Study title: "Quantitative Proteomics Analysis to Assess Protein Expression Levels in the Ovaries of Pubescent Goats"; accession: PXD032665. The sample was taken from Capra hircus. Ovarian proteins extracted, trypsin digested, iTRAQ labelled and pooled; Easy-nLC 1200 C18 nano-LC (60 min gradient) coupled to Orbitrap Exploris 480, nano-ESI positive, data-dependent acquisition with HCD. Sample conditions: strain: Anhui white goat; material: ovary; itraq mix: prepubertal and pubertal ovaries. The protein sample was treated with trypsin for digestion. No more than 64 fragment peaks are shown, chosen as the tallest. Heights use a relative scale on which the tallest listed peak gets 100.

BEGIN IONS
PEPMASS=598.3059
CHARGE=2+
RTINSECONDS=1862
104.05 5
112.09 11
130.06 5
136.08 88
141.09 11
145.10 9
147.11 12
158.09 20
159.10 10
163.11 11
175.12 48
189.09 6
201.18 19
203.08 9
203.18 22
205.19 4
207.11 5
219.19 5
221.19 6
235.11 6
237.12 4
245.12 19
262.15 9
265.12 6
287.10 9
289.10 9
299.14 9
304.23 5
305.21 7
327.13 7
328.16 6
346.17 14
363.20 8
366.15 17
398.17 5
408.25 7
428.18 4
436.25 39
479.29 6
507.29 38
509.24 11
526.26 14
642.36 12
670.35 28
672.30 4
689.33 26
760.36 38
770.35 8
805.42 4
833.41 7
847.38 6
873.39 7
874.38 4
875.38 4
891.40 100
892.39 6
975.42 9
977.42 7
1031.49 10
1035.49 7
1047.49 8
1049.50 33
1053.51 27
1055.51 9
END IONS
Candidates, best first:
* [+304.2054]-MAYYTSR, confident
Formula: C46[13C]7H82N13[15N]O15S; Theoretical neutral mass: 1194.6010 Da; Precursor error: -3.1 ppm; Explained intensity: 55%; Bonds covered: 6 of 6; Observed mass: 1194.597 Da
Marked peaks:
104.05,M immonium
112.09,R-NH3 immonium
136.08,Y immonium
158.09,y1-NH3+
175.12,y1+
189.09,internal TS
207.11,internal AY-CO
235.11,internal AY
237.12,internal YT-CO
245.12,y2-NH3+
262.15,y2+
265.12,internal YT
299.14,internal YY-CO
327.13,internal YY
346.17,y3-NH3+
363.20,y3+
398.17,internal AYY
408.25,a1+
428.18,internal YYT
436.25,b1+
479.29,a2+
507.29,b2+
509.24,y4-NH3+
526.26,y4+
642.36,a3+
670.35,b3+
672.30,y5-NH3+
689.33,y5+
760.36,y6+
805.42,a4+
833.41,b4+